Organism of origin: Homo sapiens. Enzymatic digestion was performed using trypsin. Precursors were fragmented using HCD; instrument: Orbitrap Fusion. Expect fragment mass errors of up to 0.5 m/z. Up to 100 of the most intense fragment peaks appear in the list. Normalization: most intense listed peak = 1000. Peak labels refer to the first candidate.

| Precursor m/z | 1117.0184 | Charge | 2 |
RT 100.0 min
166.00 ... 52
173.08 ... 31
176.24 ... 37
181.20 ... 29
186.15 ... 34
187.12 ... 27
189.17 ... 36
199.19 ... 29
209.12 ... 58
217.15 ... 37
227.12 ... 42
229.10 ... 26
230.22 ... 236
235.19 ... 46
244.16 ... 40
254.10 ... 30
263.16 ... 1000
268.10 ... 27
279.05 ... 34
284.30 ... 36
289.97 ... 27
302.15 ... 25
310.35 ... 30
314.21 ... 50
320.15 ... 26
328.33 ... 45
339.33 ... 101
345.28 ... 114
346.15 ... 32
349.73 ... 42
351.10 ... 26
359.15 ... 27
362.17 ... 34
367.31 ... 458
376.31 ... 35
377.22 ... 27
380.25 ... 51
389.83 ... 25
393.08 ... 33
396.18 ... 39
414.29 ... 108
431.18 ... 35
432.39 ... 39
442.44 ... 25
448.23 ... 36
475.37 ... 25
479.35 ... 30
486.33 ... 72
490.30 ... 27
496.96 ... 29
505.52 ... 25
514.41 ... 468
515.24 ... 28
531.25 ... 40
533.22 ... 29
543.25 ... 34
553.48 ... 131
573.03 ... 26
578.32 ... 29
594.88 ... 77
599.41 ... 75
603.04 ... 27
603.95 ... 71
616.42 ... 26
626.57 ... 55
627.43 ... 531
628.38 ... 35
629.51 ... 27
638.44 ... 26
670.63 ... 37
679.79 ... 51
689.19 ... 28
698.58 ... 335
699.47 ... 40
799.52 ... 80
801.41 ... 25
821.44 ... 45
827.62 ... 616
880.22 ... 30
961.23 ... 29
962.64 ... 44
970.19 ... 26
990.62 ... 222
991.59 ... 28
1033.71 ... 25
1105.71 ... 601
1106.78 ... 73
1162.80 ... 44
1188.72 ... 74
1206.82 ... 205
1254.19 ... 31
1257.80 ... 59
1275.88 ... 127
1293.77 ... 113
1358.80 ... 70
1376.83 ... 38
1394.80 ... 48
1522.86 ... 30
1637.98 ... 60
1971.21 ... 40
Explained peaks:
| m/z | ion |
|---|---|
| 263.16 | y2 |
| 827.62 | b5 |
| 1105.71 | b7 |
| 627.43 | b3 |
| 514.41 | b2 |
| 367.31 | b1 |
| 698.58 | b4 |
| 990.62 | b6 |
| 1206.82 | b8 |
| 1275.88 | b9-H2O |
| 1293.77 | b9 |
| 339.33 | a1 |
| 799.52 | a5 |
| 1188.72 | b8-H2O |
| 1106.78 | b7+i |
| 486.33 | a2 |
| 1637.98 | b12 |
| 1394.80 | b10 |
| 821.44 | y7-H2O |
| 962.64 | a6 |
| 699.47 | b4+i |
| 1376.83 | b10-H2O |
| 670.63 | a4 |
| 628.38 | b3+i |
| 1522.86 | b11 |
| 578.32 | y5-H2O |
| 515.24 | b2+i |
| 991.59 | b6+i |
Best match: (tmt)-HFIAEYDTSTQDFGEPF, probability 98%
Elemental formula: C100[13C]4H142N21[15N]O33
Calculated mass: 2232.0214 Da
Precursor mass error: +0.4 ppm
Intensity explained: 64%
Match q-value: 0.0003
Taxon: Homo sapiens
Measured neutral mass: 2232.022 Da